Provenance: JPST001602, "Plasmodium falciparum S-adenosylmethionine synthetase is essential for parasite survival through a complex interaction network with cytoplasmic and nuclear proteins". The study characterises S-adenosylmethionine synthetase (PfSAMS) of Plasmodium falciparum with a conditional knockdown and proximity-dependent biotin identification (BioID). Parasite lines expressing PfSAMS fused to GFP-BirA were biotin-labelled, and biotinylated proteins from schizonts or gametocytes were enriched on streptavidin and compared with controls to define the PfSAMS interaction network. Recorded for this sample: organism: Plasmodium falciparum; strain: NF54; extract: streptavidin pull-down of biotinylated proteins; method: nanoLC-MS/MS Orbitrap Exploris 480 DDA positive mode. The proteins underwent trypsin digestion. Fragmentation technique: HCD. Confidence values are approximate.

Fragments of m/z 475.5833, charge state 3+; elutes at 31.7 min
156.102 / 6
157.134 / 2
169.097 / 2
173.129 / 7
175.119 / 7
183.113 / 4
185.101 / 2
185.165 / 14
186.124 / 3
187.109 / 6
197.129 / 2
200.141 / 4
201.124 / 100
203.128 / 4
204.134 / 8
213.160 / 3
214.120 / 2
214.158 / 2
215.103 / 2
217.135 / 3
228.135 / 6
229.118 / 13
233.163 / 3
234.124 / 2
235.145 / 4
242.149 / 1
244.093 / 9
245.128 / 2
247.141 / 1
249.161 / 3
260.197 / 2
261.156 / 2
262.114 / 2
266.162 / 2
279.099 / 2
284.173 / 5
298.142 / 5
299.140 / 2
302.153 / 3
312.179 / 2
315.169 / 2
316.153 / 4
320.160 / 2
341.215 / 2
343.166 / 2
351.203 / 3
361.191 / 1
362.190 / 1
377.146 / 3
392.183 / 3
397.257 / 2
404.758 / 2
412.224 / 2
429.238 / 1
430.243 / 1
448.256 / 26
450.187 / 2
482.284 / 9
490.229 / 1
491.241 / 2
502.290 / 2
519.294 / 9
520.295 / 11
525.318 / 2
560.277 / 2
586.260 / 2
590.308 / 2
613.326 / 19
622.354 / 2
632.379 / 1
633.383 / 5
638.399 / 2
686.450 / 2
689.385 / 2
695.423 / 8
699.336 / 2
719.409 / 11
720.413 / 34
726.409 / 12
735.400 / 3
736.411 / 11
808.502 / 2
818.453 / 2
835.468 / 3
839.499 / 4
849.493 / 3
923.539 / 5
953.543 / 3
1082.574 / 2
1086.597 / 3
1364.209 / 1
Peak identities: 175.119 -> y1 +R | 312.179 -> y2 +H | 482.284 -> y4 +GL | 613.326 -> y5 +M | 726.409 -> y6 +I | 839.499 -> y7 +I | 953.543 -> y8 +N | 1082.574 -> y9 +E | 244.093 -> b3 +AGD | 343.166 -> b4 +V | 699.336 -> b7 +ENI | 315.169 -> a4
Suggested sequence: AGDVENIIMGLHR
Reliability: highly likely
Error: +2.7 ppm; Matched intensity: 15%; Bond coverage: 9 of 12; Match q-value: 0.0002; Order not fixed by the main ion series: A1-D3, G10-L11
Likely also present: DISLAPFGK [z=2] - 204.134 -> y2 | 229.118 -> b2 | 316.153 -> b3 | 351.203 -> y3 | 429.238 -> b4 | 448.256 -> y4 | 519.294 -> y5 | 632.379 -> y6 | 719.409 -> y7